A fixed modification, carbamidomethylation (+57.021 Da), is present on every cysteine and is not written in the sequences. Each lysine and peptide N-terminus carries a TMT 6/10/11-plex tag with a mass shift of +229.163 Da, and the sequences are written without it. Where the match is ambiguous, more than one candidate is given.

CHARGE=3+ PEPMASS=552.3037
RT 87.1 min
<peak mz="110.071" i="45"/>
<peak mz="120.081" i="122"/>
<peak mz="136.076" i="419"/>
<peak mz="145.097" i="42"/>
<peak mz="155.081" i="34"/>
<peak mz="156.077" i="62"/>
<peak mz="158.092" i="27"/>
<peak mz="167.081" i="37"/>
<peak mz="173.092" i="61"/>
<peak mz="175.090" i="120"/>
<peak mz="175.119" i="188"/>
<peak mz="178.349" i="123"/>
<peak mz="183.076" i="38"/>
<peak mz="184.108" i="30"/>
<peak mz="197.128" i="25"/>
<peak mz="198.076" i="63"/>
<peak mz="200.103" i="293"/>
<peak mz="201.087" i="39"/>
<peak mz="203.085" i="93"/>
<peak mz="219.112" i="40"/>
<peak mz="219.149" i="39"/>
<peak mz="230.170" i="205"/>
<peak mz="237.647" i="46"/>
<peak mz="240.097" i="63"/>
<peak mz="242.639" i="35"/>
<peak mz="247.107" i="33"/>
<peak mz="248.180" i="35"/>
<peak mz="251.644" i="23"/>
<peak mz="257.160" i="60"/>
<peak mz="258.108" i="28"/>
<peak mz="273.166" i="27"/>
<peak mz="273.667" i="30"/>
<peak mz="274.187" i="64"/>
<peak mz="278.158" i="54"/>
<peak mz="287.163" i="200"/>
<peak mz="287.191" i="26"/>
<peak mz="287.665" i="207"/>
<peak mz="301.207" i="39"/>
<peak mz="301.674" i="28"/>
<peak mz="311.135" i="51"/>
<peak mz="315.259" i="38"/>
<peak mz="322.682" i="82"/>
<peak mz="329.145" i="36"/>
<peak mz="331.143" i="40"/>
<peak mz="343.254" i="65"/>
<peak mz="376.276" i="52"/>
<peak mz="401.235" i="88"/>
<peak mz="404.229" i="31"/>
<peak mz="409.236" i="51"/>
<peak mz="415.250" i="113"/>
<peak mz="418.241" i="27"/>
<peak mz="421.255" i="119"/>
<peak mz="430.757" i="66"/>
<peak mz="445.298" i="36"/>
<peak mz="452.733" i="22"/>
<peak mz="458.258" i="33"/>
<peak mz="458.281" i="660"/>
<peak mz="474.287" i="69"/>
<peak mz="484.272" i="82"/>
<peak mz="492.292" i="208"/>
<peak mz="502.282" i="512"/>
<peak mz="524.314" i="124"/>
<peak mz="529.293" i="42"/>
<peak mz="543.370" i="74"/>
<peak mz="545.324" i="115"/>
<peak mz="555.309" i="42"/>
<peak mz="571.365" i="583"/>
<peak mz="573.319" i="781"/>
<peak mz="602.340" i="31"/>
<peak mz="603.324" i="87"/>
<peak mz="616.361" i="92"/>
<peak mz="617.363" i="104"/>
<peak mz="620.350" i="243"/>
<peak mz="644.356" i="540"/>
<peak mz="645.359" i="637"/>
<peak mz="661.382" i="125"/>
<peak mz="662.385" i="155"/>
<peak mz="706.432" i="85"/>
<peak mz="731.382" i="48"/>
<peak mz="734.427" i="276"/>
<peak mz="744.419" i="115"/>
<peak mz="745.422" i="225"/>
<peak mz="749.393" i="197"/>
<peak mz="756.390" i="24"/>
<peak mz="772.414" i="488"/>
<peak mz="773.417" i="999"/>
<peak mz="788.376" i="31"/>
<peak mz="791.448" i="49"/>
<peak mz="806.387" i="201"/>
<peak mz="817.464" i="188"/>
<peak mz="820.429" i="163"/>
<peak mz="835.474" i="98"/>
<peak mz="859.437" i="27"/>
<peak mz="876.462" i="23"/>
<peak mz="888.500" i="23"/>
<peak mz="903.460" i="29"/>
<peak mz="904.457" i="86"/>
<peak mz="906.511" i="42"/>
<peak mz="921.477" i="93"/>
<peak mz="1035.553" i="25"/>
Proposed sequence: LDLYTAEQAFVR, very high
Mods: only the fixed ones
Formula: C73[13C]4H120N17[15N]O22
Precursor mass error: -2.2 ppm
Organism: Homo sapiens
Measured neutral mass: 1653.889 Da
Annotation: 175.119 (y1), 274.187 (y2), 421.255 (y3), 492.292 (y4), 620.350 (y5), 749.393 (y6), 820.429 (y7), 921.477 (y8), 343.254 (b1), 458.281 (b2), 571.365 (b3), 734.427 (b4), 835.474 (b5), 906.511 (b6), 1035.553 (b7), 158.092 (y1-NH3), 257.160 (y2-NH3), 404.229 (y3-NH3), 603.324 (y5-NH3), 731.382 (y6-H2O), 903.460 (y8-H2O), 904.457 (y8-NH3), 452.733 (y8-NH3²⁺), 817.464 (b5-H2O), 888.500 (b6-H2O), 315.259 (a1), 543.370 (a3), 706.432 (a4), 311.135 (int. AEQ-H2O), 329.145 (int. AEQ), 120.081 (F immonium), 136.076 (Y immonium), 230.170 (cleaved tag)

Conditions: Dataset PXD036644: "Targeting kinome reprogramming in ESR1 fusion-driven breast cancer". Species in the dataset: Homo sapiens and Mus musculus. Sample details: material: patient-derived xenograft tumor; clinical group: ER-positive breast cancer; fraction: 04. The digesting enzyme was trypsin. Recorded with HCD fragmentation (instrument: LTQ Orbitrap).